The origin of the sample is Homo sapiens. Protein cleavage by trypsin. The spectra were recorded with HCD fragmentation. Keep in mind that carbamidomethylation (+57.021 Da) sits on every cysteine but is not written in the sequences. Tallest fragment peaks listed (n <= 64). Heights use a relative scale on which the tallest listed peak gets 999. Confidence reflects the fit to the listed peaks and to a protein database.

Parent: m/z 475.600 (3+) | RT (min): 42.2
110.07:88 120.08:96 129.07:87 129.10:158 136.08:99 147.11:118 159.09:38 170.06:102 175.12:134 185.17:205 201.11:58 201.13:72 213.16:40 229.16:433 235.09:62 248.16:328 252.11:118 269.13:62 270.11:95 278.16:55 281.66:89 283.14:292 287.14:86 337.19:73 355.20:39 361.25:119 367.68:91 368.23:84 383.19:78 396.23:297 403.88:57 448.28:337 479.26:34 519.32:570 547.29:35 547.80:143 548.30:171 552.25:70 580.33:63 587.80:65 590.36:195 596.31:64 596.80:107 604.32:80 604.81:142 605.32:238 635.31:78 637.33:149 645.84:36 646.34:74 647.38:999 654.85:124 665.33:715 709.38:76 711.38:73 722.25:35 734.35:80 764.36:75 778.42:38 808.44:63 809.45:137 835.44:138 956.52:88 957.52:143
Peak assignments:
147.11: y1+ +K
248.16: y2+ +T
361.25: y3+ +I
448.28: y4+ +S
519.32: y5+ +A
590.36: y6+ +A
647.38: y7+ +G
396.23: b4+
665.33: b7+ +PN[Deamidated]G
778.42: b8+ +L
835.44: b9+ +G
129.10: y1-H2O+
368.23: a4+
637.33: a7+
129.07: internal-GA
201.13: internal-SI
270.11: internal-PN[Deamidated]G
283.14: internal-PGQ
287.14: internal-GAAS
383.19: internal-PN[Deamidated]GL
552.25: internal-PGQPN[Deamidated]G
Proposed sequence: LPGQPN[Deamidated]GLGAASITK
Confidence: high
Competing matches: none close
Modified residues: deamidation on N6
Formula: C62H105N17O21
Calculated monoisotopic mass: 1423.7671 Da
Matched intensity: 55%
Protein: F-box/LRR-repeat protein 16 (FBXL16, Q8N461)
Protein positions: 23-37
Organism: Homo sapiens
Precursor neutral mass: 1423.778 Da